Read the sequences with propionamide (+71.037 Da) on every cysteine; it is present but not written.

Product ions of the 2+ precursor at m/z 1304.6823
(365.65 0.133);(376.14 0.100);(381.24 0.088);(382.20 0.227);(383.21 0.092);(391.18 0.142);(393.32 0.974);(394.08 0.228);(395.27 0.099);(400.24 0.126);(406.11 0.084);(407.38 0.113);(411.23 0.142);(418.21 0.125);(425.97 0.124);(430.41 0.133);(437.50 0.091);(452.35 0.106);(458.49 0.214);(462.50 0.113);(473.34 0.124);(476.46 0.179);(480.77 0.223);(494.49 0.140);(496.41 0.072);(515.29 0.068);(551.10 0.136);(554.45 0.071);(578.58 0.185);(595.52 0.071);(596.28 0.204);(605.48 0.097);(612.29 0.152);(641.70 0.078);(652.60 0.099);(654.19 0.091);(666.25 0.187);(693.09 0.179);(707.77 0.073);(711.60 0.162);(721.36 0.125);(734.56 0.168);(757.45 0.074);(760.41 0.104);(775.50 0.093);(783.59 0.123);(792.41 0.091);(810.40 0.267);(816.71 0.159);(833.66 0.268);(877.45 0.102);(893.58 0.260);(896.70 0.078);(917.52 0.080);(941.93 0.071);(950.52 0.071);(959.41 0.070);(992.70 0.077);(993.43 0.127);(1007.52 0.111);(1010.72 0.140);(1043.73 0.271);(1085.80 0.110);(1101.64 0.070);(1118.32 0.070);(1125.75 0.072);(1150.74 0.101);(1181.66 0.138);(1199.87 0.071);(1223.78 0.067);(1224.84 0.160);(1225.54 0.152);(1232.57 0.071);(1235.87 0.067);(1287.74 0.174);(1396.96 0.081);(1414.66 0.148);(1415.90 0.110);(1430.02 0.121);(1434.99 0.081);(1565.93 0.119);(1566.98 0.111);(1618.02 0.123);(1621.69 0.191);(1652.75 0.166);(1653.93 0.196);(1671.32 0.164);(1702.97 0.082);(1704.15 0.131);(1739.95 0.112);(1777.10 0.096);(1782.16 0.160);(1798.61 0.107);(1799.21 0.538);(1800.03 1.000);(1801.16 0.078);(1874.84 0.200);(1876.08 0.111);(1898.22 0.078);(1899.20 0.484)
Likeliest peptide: TSAASPPVVPSAEQSRPIVEEELSK
Reliability: 99%
Modifications: none; Formula: C112H186N30O41; Monoisotopic mass: 2607.3392 Da; Share of listed intensity explained: 22%; Bonds covered: 11 of 24; Neutral mass: 2607.350 Da; Stretches of unproven order: T1-S5, P10-S15, P17-I18, E22-K25
Peak labels:
b5-18: 400.24
b5: 418.21
y4-18: 458.49
y4: 476.46
b6: 515.29
b7-17: 595.52
y5: 605.48
b7: 612.29
b8: 711.60
y6: 734.56
b9: 810.40
y7: 833.66
y9: 1043.73
y10: 1199.87
y12-18: 1396.96
b16: 1565.93
b16 M+1: 1566.98
y16-17: 1782.16
y16: 1799.21
y17: 1898.22

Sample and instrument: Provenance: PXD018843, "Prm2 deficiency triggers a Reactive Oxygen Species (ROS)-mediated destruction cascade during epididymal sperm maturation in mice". Sample: Mus musculus. Cleaved with trypsin. Precursors were fragmented using CID; instrument: LTQ Orbitrap Elite. Fragment m/z values are accurate only to about 0.5.